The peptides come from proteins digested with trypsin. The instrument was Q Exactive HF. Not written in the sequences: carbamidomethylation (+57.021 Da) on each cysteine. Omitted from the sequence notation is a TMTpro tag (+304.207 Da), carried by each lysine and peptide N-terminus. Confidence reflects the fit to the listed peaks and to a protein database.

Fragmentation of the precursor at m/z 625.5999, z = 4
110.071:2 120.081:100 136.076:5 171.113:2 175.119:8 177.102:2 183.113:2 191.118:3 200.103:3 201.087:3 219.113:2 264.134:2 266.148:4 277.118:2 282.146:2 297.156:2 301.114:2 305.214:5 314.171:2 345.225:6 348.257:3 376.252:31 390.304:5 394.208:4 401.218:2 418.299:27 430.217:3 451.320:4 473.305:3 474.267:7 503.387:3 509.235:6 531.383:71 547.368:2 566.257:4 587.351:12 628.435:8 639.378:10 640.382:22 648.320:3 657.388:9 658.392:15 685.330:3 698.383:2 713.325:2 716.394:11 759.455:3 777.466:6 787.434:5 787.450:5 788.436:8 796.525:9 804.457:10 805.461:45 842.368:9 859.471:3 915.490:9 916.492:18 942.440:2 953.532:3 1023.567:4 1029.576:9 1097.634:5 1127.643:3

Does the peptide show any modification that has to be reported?
Modifications to report: none.

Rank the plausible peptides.
LLPPAQDGFEVLGAAELEAVR
Confidence: confident
Not ruled out: n/a

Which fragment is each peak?
120.081 -> immonium F, 171.113 -> int LG, 175.119 -> y1, 200.103 -> int AQ, 201.087 -> int AE, 266.148 -> int PPA, 277.118 -> int FE, 297.156 -> int PAQ, 301.114 -> int QDG, 305.214 -> cleaved tag, 314.171 -> int AEL, 345.225 -> y3, 390.304 -> a1, 394.208 -> int PPAQ, 418.299 -> b1, 474.267 -> y4, 503.387 -> a2, 509.235 -> int PPAQD, 531.383 -> b2, 566.257 -> int PPAQDG, 587.351 -> y5, 628.435 -> b3, 698.383 -> y6-H2O, 716.394 -> y6, 787.434 -> y7, 796.525 -> b5, 915.490 -> y9, 1127.643 -> y11

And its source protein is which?
Immunity-related GTPase Q (Irgq, A0ABK0M2S5), residues 298 to 318; it is shared, with other genes numbering 1.